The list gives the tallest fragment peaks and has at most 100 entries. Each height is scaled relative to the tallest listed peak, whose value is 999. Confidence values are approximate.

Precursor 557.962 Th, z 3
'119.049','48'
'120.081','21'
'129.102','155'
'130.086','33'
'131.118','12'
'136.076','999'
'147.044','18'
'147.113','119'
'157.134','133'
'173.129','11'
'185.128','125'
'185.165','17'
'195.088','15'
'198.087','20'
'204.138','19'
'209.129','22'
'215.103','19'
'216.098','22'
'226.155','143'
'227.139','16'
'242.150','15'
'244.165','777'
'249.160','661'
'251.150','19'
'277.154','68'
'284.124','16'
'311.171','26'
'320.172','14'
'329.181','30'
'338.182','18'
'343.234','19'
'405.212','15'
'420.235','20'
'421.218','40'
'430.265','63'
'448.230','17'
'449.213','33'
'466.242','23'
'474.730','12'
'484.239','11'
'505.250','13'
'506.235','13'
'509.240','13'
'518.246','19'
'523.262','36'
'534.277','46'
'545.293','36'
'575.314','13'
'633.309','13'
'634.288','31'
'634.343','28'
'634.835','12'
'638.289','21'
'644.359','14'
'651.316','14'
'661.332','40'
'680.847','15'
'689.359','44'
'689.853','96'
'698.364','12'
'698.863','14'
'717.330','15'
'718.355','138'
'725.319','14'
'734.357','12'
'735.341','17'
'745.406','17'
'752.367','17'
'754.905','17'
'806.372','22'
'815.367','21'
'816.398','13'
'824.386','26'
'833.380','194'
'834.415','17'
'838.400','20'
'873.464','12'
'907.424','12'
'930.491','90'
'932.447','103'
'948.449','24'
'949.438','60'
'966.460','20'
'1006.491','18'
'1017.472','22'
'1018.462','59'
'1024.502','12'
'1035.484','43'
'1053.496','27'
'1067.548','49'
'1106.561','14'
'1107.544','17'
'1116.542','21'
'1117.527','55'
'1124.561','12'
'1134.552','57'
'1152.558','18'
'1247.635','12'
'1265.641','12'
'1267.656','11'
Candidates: {"YIQSLHGQTVDSVPK": 0.99}
PTMs: none; Bonds covered: 13 of 14; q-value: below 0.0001; Organism: Dicentrarchus labrax; Observed mass: 1670.864 Da; Order taken from the database: S4-L5
Fragment ions: 136.076 = immonium Y, 244.165 = y2, 249.160 = a2, 129.102 = y1-18, 226.155 = y2-18, 147.113 = y1, 689.853 = y13-17(2+), 930.491 = y9, 277.154 = b2, 430.265 = y4, 1067.548 = y10, 534.277 = y10(2+), 689.359 = y13-18(2+), 545.293 = y5, 130.086 = y1-17, 329.181 = int(IQS), 311.171 = int(IQS-18), 466.242 = int(QSLH), 216.098 = int(QS), 198.087 = int(QS-18), 251.150 = int(LH), 215.103 = int(VD), 343.234 = y3, 338.182 = int(SLH), 745.406 = y7, 754.905 = y14(2+), 227.139 = y2-17, 195.088 = int(HG), 242.150 = int(IQ), 405.212 = b3, 644.359 = y6, 320.172 = int(SLH-18), 698.863 = y13(2+) M+1, 873.464 = y8, 698.364 = y13(2+), 1267.656 = y12
Further peaks fit a co-eluting peptide: ALVDGPC[+57.0215]TGVK (2+), giving 185.128 = b2, 661.332 = y6, 718.355 = y7, 833.380 = y8, 932.447 = y9

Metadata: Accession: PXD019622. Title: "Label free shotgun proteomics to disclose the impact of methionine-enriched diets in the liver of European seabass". The origin of the sample is Dicentrarchus labrax. Conditions of this sample: material: liver; time: 85 days of feeding. Digestion protease: trypsin. Acquisition instrument: Q Exactive.